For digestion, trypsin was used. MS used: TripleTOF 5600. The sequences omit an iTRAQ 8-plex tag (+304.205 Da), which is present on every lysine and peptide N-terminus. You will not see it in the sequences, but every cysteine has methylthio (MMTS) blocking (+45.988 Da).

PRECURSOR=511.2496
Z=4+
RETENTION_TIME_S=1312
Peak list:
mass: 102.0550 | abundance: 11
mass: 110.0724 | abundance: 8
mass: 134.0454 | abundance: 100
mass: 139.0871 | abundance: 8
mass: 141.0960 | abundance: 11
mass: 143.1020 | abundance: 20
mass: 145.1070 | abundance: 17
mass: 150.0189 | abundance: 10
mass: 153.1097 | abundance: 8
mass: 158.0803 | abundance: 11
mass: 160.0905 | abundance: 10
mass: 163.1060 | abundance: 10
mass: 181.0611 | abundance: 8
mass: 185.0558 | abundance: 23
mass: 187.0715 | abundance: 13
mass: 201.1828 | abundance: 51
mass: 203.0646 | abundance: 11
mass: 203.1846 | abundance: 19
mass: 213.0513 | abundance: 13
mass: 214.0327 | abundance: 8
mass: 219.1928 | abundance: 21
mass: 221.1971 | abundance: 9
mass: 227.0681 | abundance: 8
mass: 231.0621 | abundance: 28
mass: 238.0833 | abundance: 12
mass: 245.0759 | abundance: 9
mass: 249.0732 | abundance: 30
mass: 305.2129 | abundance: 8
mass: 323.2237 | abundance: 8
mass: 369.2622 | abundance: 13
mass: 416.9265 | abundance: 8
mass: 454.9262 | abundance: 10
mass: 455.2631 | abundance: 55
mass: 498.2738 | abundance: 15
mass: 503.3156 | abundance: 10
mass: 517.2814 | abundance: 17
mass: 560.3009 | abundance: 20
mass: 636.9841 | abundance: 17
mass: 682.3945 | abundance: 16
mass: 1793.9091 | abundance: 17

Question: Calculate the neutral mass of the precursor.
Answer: 2040.969 Da, calculated as (m/z − 1.00728) × 4.

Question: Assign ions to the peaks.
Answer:
134.0454 → y1
249.0732 → y2
369.2622 → b1++
416.9265 → b5+++
682.3945 → b6++
455.2631 → b6+++
498.2738 → b7+++
517.2814 → b8+++
560.3009 → b9+++
1793.9091 → b10
636.9841 → b11+++
231.0621 → y2-H2O
503.3156 → b3-NH3++
187.0715 → internal EG
227.0681 → internal ED-H2O
245.0759 → internal ED
102.0550 → E immonium
305.2129 → intact tag

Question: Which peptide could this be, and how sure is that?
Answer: {"KREPEDEGEDDD": 0.99}

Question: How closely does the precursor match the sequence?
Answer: Theoretical m/z 511.2497; mass error -0.2 ppm.

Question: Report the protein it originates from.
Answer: Acidic leucine-rich nuclear phosphoprotein 32 family member A (ANP32A, P39687), residues 238 to 249.